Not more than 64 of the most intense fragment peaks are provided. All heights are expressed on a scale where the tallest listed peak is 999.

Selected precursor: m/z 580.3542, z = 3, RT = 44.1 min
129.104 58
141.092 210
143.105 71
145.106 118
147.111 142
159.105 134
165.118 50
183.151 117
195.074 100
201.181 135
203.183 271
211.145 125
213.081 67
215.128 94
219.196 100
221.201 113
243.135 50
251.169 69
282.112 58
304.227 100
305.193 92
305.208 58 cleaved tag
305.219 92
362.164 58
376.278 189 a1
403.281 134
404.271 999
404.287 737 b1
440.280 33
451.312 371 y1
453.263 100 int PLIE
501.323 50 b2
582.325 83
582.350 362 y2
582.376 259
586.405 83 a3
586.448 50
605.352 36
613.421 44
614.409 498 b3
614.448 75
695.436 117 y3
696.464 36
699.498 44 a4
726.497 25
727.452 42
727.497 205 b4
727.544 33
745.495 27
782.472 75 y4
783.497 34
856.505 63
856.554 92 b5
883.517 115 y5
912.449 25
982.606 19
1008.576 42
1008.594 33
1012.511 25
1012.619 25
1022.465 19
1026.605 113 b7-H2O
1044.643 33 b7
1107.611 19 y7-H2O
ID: (+304.21)-VPLIETSIMK(+304.21), 0.99
Error: -6.7 ppm
Share of listed intensity explained: 42%
Backbone bonds with an ion: 9 of 9
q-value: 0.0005
Protein: Translation initiation factor 6 (eif6, A0A097QVZ3)
Location: 45-54
Species: Thermococcus eurythermalis
Neutral mass: 1738.041 Da

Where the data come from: Sample origin: Thermococcus eurythermalis. Sample conditions: strain: A501; material: cells; medium: Thermococcales rich medium; time: mid-exponential phase; mixed conditions: pH 4, pH 7 (control), pH 9; genome: CP008887-CP008888. Digest: trypsin. Analysis was carried out on TripleTOF 5600.